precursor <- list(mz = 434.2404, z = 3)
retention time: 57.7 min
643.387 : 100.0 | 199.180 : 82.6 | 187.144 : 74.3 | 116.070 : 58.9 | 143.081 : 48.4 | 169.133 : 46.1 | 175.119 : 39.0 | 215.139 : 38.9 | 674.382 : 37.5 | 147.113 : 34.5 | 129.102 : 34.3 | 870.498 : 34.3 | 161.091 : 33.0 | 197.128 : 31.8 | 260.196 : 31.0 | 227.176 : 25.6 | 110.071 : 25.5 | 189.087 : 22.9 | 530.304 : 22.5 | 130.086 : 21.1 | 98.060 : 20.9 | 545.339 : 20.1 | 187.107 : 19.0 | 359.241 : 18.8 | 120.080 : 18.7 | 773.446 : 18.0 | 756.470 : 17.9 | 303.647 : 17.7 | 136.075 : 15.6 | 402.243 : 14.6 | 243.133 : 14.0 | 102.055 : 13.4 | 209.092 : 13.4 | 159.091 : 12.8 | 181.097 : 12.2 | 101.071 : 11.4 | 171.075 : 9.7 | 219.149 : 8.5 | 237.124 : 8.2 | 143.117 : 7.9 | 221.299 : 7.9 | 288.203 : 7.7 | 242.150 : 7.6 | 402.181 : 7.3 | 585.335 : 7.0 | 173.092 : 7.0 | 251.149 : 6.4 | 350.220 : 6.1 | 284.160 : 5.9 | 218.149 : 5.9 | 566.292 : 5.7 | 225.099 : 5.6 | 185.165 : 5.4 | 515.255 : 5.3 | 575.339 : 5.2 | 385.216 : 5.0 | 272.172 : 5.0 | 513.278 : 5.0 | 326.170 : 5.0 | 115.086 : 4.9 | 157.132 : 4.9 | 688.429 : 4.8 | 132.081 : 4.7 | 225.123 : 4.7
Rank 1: STLEPVEK[Carboxymethyl]ALR, probability 75%
Observed mass: 1299.699 Da
Peak labels:
y1+ 175.119
y5+ 674.382
y7+ 870.498
a2+ 161.091
b2+ 189.087
y4+ 545.339
y3+ 359.241
y6+ 773.446
immonium E 102.055
b2-H2O+ 171.075
y2+ 288.203
b3-H2O+ 284.160

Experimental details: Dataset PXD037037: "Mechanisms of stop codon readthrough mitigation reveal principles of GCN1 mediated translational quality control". The study's record names Caenorhabditis elegans and Homo sapiens. Proteins were proteolysed with trypsin. Run on Q Exactive HF, fragmented with HCD.